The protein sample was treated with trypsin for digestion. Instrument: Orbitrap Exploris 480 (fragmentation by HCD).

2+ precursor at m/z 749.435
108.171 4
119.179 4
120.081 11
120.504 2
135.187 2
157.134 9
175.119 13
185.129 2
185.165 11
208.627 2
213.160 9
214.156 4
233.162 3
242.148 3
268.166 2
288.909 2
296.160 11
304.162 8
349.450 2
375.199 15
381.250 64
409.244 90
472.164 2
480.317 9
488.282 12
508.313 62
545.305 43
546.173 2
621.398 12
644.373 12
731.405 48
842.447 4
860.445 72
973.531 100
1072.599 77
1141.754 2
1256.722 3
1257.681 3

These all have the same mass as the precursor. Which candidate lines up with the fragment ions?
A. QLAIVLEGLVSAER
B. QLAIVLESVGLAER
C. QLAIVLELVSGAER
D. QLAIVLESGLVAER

Selected: B, QLAIVLESVGLAER.

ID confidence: almost certain, 99%
Assignments: 157.134 is int LA-CO | 175.119 is y1 | 185.129 is int LA | 185.165 is int IV-CO | 213.160 is int IV | 214.156 is a2 | 242.148 is b2 | 296.160 is b3-NH3 | 304.162 is y2 | 375.199 is y3 | 409.244 is b4-NH3 | 488.282 is y4 | 508.313 is b5-NH3 | 545.305 is y5 | 621.398 is b6-NH3 | 644.373 is y6 | 731.405 is y7 | 860.445 is y8 | 973.531 is y9 | 1072.599 is y10 | 1256.722 is y12